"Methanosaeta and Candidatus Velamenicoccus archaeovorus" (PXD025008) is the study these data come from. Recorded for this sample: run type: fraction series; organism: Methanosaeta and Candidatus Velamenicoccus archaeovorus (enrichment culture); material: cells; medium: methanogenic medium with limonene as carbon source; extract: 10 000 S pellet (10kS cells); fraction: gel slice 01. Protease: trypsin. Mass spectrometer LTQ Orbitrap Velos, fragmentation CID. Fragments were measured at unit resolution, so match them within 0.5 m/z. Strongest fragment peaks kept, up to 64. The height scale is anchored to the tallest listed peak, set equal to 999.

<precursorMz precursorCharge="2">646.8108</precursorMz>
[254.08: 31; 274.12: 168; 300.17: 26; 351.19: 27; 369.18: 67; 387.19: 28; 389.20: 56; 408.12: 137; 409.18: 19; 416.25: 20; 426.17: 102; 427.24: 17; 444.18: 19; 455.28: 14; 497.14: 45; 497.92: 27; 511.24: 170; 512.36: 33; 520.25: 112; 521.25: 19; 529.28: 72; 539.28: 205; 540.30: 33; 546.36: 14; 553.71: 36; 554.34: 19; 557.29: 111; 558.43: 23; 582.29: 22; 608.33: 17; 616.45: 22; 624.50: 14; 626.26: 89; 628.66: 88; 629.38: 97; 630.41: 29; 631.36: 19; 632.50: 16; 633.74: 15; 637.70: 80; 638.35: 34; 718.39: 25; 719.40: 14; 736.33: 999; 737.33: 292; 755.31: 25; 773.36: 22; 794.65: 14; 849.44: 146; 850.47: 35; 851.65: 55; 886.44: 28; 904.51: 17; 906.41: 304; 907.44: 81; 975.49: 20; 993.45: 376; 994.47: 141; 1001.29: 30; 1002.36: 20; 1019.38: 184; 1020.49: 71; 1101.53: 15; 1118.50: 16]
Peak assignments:
736.33  y6
993.45  y9
906.41  y8
737.33  y6 13C
539.28  b6-H2O
1019.38  b10
274.12  y2
849.44  y7
994.47  y9 13C
520.25  y4
557.29  b6
426.17  b5-H2O
626.26  b7-H2O
907.44  y8 13C
637.70  precursor-H2O(2+)
529.28  a6
1020.49  b10 13C
369.18  b4-H2O
389.20  y3
497.14  y9(2+)
553.71  y10(2+)
850.47  y7 13C
886.44  b9-H2O
387.19  b4
300.17  b3
718.39  y6-H2O
755.31  b8-H2O
558.43  b6 13C
773.36  b8
582.29  y11(2+)
416.25  a5
521.25  y4 13C
427.24  b5-H2O 13C
1118.50  b11
719.40  y6-H2O 13C
Assignment: EGISGISEMDVR
Assignment confidence: very strong
Molecular formula: C52H89N15O21S | Calculated mass: 1291.6078 Da | Error: -0.6 ppm | Matched intensity: 79% | Bonds covered: 10 of 11 | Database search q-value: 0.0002 | Observed mass: 1291.607 Da